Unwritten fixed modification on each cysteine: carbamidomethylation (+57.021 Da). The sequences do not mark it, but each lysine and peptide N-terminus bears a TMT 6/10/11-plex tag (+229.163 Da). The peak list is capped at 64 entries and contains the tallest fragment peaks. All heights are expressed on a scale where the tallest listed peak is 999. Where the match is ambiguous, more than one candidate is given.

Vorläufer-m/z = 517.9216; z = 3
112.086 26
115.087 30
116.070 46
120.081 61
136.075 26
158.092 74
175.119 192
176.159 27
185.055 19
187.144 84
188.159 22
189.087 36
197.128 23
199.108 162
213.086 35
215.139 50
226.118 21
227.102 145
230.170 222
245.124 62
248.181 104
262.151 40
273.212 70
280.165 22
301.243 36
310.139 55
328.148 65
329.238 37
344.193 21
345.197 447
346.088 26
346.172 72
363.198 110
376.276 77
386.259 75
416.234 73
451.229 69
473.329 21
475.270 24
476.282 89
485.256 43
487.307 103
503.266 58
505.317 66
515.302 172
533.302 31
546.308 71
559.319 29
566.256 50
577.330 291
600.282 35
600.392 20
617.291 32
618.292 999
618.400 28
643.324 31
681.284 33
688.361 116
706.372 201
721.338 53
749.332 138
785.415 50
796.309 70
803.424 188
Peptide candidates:
1. N(+0.98)ASDMPETITSR, high, 99%
Modified residues: deamidation on N1 | Precursor mass error: -1.3 ppm | Bonds covered: 11 of 11 | From protein: Signal peptide peptidase (HM13, Q8TCT9) | Protein positions: 62-73 | Neutral mass: 1550.743 Da | Stretches of unproven order: none
Assignments:
112.086 → immonium R-NH3
158.092 → y1-NH3
175.119 → y1
187.144 → int(TI-CO)
189.087 → int(TS)
197.128 → int(TI-H2O)
199.108 → int(PE-CO)
215.139 → int(TI)
227.102 → int(PE)
230.170 → cleaved tag
245.124 → y2-NH3
262.151 → y2
280.165 → y5-H2O++
310.139 → int(PET-H2O)
328.148 → int(PET)
345.197 → b1
346.172 → y3-NH3
363.198 → y3
416.234 → b2
475.270 → a3
476.282 → y4
485.256 → b3-H2O
503.266 → b3
559.319 → y5-H2O
577.330 → y5
600.282 → b4-H2O
618.292 → b4
688.361 → y6-H2O
706.372 → y6
721.338 → a5
749.332 → b5
785.415 → y7-H2O
803.424 → y7

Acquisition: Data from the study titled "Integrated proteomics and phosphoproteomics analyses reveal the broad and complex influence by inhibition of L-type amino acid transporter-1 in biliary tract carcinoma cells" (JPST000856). The sample originates from Homo sapiens. The proteins underwent trypsin digestion. Acquisition instrument: Q Exactive.